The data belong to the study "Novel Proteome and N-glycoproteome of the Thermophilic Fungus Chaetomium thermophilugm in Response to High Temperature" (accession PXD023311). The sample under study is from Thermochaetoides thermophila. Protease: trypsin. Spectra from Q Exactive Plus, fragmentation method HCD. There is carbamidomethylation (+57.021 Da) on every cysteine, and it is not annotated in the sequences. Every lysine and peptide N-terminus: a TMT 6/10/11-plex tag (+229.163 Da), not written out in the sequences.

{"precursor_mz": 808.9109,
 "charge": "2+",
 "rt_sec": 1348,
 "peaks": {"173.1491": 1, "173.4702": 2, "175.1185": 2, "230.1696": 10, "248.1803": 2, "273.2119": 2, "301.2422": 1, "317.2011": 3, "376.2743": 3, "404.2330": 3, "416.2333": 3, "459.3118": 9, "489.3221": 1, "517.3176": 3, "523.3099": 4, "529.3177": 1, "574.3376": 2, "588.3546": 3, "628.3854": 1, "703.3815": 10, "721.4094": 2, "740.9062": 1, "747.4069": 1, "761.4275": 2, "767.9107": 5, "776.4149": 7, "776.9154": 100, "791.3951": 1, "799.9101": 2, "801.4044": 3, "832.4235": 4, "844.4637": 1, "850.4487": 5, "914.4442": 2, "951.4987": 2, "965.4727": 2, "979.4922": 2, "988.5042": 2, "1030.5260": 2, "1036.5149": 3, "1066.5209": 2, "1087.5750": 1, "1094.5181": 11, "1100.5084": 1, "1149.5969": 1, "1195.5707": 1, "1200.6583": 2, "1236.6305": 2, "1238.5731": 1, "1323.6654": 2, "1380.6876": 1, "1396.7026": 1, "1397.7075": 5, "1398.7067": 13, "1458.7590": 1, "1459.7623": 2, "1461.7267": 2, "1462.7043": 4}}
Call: SSLADEFDM(ox)K - very strong, 99%
Modified residues: oxidation on M9
Monoisotopic mass: 1615.8169 Da
Precursor mass error: -6.0 ppm
Bonds covered: 9 of 9
Protein's organism: Chaetomium thermophilum
Measured neutral mass: 1615.807 Da
What each peak is: 230.1696 (cleaved tag) | 317.2011 (b1) | 376.2743 (y1) | 404.2330 (b2) | 459.3118 (y2-CH4SO) | 489.3221 (a3) | 517.3176 (b3) | 523.3099 (y2) | 574.3376 (y3-CH4SO) | 588.3546 (b4) | 703.3815 (b5) | 721.4094 (y4-CH4SO) | 776.9154 (prec-CH4SO(2+)) | 799.9101 (prec-H2O(2+)) | 832.4235 (b6) | 850.4487 (y5-CH4SO) | 914.4442 (y5) | 951.4987 (a7) | 965.4727 (y6-CH4SO) | 979.4922 (b7) | 1036.5149 (y7-CH4SO) | 1066.5209 (a8) | 1094.5181 (b8) | 1100.5084 (y7) | 1149.5969 (y8-CH4SO) | 1236.6305 (y9-CH4SO)
Apparently also in the isolation window: ADLVSEGELQAVR/2 at m/z 808.44, with 175.1185 (y1) | 416.2333 (b2) | 529.3177 (b3) | 628.3854 (b4) | 844.4637 (b6) | 988.5042 (y9) | 1030.5260 (b8) | 1087.5750 (y10) | 1200.6583 (y11)